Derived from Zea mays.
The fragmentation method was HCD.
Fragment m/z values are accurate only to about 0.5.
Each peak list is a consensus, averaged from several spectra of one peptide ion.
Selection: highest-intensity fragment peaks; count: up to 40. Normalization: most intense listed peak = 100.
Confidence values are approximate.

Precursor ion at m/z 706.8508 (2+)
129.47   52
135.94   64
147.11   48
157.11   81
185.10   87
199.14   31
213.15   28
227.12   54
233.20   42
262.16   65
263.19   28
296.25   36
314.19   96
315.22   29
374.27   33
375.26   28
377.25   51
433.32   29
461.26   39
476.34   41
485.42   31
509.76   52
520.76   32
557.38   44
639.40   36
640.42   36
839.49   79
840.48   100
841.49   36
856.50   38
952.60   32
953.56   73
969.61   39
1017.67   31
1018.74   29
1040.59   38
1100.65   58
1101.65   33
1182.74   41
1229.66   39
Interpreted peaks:
  147.11 y1
  157.11 a2
  185.10 b2
  262.16 y2
  296.25 b3-H2O
  314.19 b3
  377.25 y3
  433.32 a4
  461.26 b4
  476.34 y4
  639.40 y5
  839.49 y7
  952.60 y8
Suggested sequence: SPEFISLYVDDK
Reliability: 99%
Matched intensity: 39%; Bonds covered: 9 of 11